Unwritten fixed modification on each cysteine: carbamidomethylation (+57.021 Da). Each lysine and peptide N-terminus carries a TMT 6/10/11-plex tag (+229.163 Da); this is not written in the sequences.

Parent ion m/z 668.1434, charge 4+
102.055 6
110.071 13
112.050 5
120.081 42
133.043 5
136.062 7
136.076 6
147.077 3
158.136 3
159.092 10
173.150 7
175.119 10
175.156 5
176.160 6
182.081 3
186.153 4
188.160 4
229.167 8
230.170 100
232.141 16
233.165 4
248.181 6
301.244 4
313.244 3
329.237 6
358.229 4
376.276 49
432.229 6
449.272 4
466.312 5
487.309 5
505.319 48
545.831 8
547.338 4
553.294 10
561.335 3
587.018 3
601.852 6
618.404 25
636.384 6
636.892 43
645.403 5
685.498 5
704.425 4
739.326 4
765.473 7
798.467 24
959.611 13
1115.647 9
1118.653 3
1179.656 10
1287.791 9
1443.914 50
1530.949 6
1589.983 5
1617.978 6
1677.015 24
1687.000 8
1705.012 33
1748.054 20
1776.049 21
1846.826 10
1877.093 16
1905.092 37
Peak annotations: {"376.28": "y1", "505.32": "y2", "618.40": "y3", "765.47": "y4", "329.24": "b1", "1443.91": "b7", "1530.95": "b8", "1617.98": "b9", "1705.01": "b10", "1776.05": "b11", "1905.09": "b12", "487.31": "y2-18", "1687.00": "b10-18", "301.24": "a1", "1589.98": "a9", "1677.02": "a10", "1748.05": "a11", "1877.09": "a12", "102.06": "Imm-E", "120.08": "Imm-F", "230.17": "tag ion"}
Putative IDs:
  VKVGKEDSSSAEFLEK [99%]
Elemental formula: C108[13C]16H205N23[15N]4O36
Calculated monoisotopic mass: 2668.5459 Da
Precursor mass error: -0.5 ppm
Share of listed intensity explained: 61%
Bonds covered: 10 of 15
Protein: Sorting nexin-1 (SNX1, Q13596)
Protein positions: 222-237
Species: Homo sapiens
Order not fixed by the main ion series: K2-D7

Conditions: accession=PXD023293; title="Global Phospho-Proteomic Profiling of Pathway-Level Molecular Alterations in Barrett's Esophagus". This one is from Homo sapiens. Experimental condition: material: esophageal biopsy; multiplexed: Barrett's esophagus, paired adjacent normal and non-Barrett's control biopsies. Cleavage enzyme: trypsin. Instrument for these spectra: Q Exactive HF-X. Fragments with a clear isotope pattern were recalculated as singly charged ions.